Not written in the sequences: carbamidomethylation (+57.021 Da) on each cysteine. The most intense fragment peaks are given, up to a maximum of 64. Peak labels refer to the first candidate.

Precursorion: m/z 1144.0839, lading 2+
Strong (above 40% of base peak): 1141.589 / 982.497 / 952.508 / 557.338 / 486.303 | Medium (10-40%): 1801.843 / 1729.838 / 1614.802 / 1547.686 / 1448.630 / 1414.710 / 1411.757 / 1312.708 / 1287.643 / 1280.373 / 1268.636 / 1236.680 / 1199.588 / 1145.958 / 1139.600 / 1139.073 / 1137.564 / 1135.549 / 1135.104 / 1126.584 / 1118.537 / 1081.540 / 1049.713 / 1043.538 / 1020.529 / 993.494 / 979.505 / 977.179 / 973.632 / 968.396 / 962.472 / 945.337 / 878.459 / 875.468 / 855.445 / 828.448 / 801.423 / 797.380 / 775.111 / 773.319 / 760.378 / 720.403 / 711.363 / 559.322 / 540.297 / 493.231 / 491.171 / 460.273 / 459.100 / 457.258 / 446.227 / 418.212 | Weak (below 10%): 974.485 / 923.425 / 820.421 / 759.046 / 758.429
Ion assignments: 486.303 (y4) | 557.338 (y5) | 720.403 (y6) | 982.497 (y8) | 1414.710 (y12) | 1614.802 (y14) | 1729.838 (y15) | 760.378 (b7) | 1020.529 (b9) | 1135.549 (b10) | 1801.843 (b16) | 540.297 (b5-H2O) | 855.445 (b8-H2O) | 1287.643 (b12-H2O)
Peptide candidates:
  TTIEIDSLFDGIDFYAPITR [probable, 90%]
Elemental formula: C105H159N23O34 | Matched intensity: 37% | Bonds covered: 10 of 19 | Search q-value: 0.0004 | Taxon: Arabidopsis thaliana | Measured neutral mass: 2286.153 Da

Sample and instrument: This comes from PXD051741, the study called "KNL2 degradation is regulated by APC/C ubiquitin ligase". Taxon: Arabidopsis thaliana. Digested with trypsin. Note that the instrument was maXis.